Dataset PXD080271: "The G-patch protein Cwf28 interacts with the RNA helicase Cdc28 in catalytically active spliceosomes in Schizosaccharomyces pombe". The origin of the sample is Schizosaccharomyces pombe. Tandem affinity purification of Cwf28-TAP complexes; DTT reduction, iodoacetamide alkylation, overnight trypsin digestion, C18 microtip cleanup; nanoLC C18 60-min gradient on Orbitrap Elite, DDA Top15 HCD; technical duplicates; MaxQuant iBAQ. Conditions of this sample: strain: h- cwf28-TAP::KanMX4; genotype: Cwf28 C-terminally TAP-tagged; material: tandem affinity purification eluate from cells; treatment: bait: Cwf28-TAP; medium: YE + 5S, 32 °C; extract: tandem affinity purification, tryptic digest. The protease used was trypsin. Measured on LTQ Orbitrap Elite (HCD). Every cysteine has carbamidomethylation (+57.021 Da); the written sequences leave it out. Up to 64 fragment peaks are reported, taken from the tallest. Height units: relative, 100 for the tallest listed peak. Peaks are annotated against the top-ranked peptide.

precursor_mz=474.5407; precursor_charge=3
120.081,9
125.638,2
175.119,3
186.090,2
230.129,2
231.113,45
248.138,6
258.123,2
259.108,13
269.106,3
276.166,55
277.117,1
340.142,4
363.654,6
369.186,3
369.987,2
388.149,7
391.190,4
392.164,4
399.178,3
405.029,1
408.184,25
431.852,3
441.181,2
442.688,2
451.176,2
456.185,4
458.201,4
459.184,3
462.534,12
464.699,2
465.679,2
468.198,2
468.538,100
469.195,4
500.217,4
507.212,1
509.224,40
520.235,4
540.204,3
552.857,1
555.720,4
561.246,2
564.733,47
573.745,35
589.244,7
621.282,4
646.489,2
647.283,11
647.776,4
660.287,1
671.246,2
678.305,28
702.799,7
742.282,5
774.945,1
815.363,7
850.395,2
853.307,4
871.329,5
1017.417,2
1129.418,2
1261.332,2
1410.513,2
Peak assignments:
175.12 → y1
276.17 → y2
391.19 → y3
520.24 → y4
621.28 → y5
678.31 → y6
815.36 → y7
408.18 → y7++
509.22 → y9++
573.75 → y10++
647.28 → y11++
431.85 → y11+++
660.29 → y6-H2O
399.18 → y7-H2O++
464.70 → y8-H2O++
500.22 → y9-H2O++
258.12 → b2-H2O
259.11 → b2-NH3
388.15 → b3-NH3
458.20 → b4-H2O
459.18 → b4-NH3
589.24 → b5-H2O
363.65 → b6-H2O++
392.16 → b7-H2O++
442.69 → b8-H2O++
507.21 → b9-H2O++
1129.42 → b10-NH3
248.14 → a2
468.54 → parent-H2O+++
269.11 → internal-MH
277.12 → internal-FE
340.14 → internal-AMH
120.08 → F immonium
Sequence: QFEAMHGTEDTR - firm
Chemical formula: C58H88N18O22S | Error: -2.7 ppm | Explained intensity: 69% | Bond coverage: 10 of 11 | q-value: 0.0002 | From protein: Pre-mRNA-splicing factor cwf4 (cwf4, P87312) | Protein's organism: Schizosaccharomyces pombe | Neutral mass: 1420.600 Da | Residues whose order the peaks leave open: A4-M5